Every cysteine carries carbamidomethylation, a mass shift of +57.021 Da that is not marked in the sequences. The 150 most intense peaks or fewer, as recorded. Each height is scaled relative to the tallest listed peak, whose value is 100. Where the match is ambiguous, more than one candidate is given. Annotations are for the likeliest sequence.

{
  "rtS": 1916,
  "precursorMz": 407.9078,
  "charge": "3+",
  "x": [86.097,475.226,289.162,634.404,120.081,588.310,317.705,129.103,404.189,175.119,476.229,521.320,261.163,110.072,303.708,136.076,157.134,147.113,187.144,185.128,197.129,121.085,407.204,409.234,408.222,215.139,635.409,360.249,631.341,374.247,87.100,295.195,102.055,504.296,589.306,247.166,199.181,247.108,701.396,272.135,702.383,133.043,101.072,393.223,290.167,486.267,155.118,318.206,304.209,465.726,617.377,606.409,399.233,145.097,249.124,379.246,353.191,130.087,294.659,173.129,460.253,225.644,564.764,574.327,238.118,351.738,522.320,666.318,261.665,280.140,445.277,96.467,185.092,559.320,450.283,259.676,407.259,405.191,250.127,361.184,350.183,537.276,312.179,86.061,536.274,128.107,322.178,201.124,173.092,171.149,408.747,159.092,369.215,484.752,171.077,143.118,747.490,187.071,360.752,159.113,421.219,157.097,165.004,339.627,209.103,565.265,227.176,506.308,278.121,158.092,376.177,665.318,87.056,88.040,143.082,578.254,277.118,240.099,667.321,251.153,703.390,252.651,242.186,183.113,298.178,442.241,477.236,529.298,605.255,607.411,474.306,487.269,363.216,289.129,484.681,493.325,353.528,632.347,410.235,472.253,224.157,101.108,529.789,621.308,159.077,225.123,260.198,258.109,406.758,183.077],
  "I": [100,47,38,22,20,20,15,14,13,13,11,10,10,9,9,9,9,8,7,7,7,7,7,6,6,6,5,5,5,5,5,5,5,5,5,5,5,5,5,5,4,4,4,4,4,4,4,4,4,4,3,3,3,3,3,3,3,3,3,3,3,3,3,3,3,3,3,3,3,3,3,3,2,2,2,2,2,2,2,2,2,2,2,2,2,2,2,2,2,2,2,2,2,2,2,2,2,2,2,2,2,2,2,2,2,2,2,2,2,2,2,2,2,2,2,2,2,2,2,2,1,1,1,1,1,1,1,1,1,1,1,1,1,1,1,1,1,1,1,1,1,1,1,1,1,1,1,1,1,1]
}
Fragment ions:
  86.097 imm L/I
  87.056 imm N
  87.100 imm L/I M+1
  88.040 imm D
  101.108 a1
  110.072 imm H
  143.082 internal AA
  157.134 internal AL-CO
  158.092 y1-NH3
  159.077 internal AD-CO
  175.119 y1
  185.128 internal AL
  187.071 internal AD
  199.181 internal LI-CO
  209.103 internal HA
  225.644 b4²⁺
  227.176 internal LI
  238.118 y4²⁺
  242.186 b2
  251.153 internal LH
  252.651 b5-NH3²⁺
  261.163 b5²⁺
  261.665 b5²⁺ M+1
  272.135 y2-NH3
  280.140 internal HAA
  289.162 y2
  290.167 y2 M+1
  294.659 y5²⁺
  317.705 b6²⁺
  318.206 b6²⁺ M+1
  374.247 b7²⁺
  379.246 b3
  393.223 internal LHAA
  404.189 y3
  405.191 y3 M+1
  450.283 b4
  475.226 y4
  476.229 y4 M+1
  477.236 y4 M+2
  493.325 a5
  504.296 b5-NH3
  521.320 b5
  522.320 b5 M+1
  588.310 y5
  606.409 a6
  607.411 a6 M+1
  617.377 b6-NH3
  634.404 b6
  635.409 b6 M+1
  701.396 y6
  747.490 b7
What it could be:
1. KLHAALIADNR - 99%
Elemental formula: C53H92N18O15
Calculated mass: 1220.6990 Da
Precursor error: +2.1 ppm
Cleavages seen: 9 of 10
Taxon: Pristionchus pacificus
Stretches of unproven order: K1-L2

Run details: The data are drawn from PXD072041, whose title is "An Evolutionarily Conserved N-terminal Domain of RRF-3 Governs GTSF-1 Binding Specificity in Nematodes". Organisms in this study: Caenorhabditis briggsae and Pristionchus pacificus. Conditions of this sample: material: whole animals (gravid adults); genotype: wild type; treatment: IgG control (rabbit IgG); time: adult; extract: immunoprecipitation. Proteolysis: trypsin. Measured on Q Exactive Plus (HCD).